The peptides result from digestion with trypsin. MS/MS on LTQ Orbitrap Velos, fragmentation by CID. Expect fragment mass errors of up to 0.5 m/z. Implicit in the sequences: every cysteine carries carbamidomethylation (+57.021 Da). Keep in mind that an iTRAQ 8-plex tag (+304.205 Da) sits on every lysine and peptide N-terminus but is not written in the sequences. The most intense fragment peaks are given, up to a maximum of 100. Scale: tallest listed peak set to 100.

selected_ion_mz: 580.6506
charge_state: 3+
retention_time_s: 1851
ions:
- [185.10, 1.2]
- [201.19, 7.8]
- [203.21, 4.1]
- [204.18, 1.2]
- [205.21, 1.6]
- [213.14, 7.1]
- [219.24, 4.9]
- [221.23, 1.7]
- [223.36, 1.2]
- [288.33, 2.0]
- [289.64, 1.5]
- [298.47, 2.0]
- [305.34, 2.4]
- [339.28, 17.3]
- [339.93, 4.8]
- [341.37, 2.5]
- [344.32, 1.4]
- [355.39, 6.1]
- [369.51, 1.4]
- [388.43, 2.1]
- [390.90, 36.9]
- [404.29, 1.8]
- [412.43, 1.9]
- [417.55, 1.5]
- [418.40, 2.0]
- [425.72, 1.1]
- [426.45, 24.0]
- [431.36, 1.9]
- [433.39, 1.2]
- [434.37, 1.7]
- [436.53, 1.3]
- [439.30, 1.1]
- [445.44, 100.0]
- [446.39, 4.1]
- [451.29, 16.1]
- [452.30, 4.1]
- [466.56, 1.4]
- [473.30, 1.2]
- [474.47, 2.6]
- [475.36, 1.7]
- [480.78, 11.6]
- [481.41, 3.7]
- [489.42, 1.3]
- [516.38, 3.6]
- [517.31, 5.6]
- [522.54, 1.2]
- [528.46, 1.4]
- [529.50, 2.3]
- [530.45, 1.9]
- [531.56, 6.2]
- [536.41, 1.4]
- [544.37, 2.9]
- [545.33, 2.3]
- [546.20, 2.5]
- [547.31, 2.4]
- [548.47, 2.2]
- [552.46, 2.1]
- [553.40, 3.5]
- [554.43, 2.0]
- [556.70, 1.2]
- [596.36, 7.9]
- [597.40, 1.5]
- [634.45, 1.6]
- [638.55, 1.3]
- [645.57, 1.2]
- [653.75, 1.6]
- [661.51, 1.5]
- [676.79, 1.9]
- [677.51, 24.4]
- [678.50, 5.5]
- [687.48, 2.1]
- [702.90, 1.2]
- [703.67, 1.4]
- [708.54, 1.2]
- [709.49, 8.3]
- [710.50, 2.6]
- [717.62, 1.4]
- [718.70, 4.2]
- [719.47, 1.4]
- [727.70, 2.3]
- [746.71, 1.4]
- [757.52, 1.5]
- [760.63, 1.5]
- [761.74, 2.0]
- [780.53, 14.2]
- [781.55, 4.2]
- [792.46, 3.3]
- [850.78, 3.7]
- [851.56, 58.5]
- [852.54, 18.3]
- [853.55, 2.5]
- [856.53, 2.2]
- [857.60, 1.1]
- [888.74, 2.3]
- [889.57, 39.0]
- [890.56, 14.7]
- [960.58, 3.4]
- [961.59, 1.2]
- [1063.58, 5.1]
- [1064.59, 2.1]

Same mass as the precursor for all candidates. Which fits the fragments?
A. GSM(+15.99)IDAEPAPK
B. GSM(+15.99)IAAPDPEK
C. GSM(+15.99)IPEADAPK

B

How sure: confident, 99%
Annotation: 339.28 y3^2; 390.90 b5^2; 426.45 b6^2; 445.44 y5^2; 451.29 y1; 452.30 y1 iso1; 480.78 y6^2; 516.38 y7^2; 596.36 b3; 597.40 b3 iso1; 677.51 y3; 678.50 y3 iso1; 709.49 b4; 710.50 b4 iso1; 780.53 b5; 781.55 b5 iso1; 792.46 y4; 851.56 b6; 852.54 b6 iso1; 889.57 y5; 890.56 y5 iso1; 960.58 y6; 961.59 y6 iso1; 1063.58 b8; 1064.59 b8 iso1